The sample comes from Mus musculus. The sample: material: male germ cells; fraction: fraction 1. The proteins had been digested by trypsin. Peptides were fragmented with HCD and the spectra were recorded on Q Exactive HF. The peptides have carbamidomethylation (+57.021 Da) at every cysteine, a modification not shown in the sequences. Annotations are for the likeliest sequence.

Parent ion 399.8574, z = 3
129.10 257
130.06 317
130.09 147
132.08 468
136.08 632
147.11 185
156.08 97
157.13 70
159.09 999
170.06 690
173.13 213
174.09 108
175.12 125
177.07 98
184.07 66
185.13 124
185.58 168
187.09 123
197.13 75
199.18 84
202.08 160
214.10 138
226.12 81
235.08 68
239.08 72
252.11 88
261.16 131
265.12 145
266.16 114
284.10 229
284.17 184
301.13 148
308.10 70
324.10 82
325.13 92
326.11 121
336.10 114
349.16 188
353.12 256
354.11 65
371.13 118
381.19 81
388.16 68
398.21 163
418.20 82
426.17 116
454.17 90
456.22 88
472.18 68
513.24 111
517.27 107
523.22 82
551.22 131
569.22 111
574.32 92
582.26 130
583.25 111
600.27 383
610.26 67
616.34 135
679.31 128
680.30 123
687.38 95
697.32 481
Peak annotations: y1-H2O at 129.10 | y1-NH3 at 130.09 | y1 at 147.11 | imm(W) at 159.09 | y2-H2O at 266.16 | b2-NH3 at 284.10 | y2 at 284.17 | b2 at 301.13 | y6^2+ at 349.16 | b3-NH3 at 371.13 | y3-NH3 at 381.19 | b3 at 388.16 | y3 at 398.21 | internal-SDNH at 454.17 | y4 at 513.24 | internal-PSDNH at 551.22 | y5-H2O at 582.26 | y5-NH3 at 583.25 | y5 at 600.27 | y6-H2O at 679.31 | y6-NH3 at 680.30 | y6 at 697.32
Rank 1: WNSLPSDNHK [0.99]
PTMs: none
Elemental formula: C52H76N16O17
Precursor error: -5.9 ppm
Matched intensity: 42%
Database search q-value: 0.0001
Protein match: Mitochondrial import receptor subunit TOM34 (Tomm34, Q9CYG7)
Residues: 158-167